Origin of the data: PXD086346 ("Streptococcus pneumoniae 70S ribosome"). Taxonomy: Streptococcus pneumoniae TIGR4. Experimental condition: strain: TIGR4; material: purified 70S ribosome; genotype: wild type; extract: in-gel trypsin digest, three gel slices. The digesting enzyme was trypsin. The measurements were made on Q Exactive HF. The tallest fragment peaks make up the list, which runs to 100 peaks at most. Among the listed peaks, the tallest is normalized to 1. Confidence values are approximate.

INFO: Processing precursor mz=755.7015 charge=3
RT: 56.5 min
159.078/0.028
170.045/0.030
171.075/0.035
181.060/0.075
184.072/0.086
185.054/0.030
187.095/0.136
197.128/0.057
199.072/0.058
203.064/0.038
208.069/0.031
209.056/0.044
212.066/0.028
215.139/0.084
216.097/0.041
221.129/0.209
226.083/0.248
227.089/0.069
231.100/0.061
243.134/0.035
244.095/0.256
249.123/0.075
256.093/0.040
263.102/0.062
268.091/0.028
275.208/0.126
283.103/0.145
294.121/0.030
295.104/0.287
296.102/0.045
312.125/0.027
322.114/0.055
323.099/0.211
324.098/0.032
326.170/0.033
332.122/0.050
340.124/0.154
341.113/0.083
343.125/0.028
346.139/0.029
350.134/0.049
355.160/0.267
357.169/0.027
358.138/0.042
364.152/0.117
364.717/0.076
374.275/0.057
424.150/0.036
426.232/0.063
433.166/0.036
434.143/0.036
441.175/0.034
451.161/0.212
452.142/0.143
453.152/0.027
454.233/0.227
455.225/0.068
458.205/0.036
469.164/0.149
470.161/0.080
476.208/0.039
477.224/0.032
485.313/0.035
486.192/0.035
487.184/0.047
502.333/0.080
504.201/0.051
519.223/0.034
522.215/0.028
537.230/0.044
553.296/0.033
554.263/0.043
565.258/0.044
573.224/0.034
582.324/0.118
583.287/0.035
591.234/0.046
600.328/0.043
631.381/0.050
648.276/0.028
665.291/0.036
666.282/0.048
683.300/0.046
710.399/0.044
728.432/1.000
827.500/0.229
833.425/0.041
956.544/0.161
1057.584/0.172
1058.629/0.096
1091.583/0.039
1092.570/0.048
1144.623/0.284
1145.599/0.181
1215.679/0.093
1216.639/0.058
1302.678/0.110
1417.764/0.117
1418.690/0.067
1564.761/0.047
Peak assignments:
- y2, 275.208
- y3, 374.275
- y4, 502.333
- y5, 631.381
- y6, 728.432
- y6++, 364.717
- y7, 827.500
- y8, 956.544
- y9, 1057.584
- y10, 1144.623
- y11, 1215.679
- y12, 1302.678
- y14, 1564.761
- y15++, 833.425
- b2, 244.095
- b4, 358.138
- b5, 487.184
- y4-NH3, 485.313
- b2-H2O, 226.083
- b3-H2O, 283.103
- b4-H2O, 340.124
- b4-NH3, 341.113
- b5-H2O, 469.164
- b5-NH3, 470.161
- b7-H2O, 683.300
- a2, 216.097
- int. SA, 159.078
- int. VP, 197.128
- int. IT, 215.139
- int. TF-CO, 221.129
- int. TE, 231.100
- int. EI, 243.134
- int. TF, 249.123
- int. FD, 263.102
- int. EVP, 326.170
- int. TFD-H2O, 346.139
- int. FDS, 350.134
- int. PEQ, 355.160
- int. TFD, 364.152
- int. VPEQ, 454.233
- int. PEQVK, 582.324
Sequence: ENGGEITFDSASTEVPEQVKK [very high, 99%]
Elemental formula: C96H153N25O38
Monoisotopic mass: 2264.0808 Da
Cleavages seen: 16 of 20
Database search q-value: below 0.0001
Source protein: Foldase protein PrsA (prsA, Q97R51)
Protein positions: 188-208
Protein's organism: Streptococcus pneumoniae
Residues the ladder does not order: E1-N2, F8-D9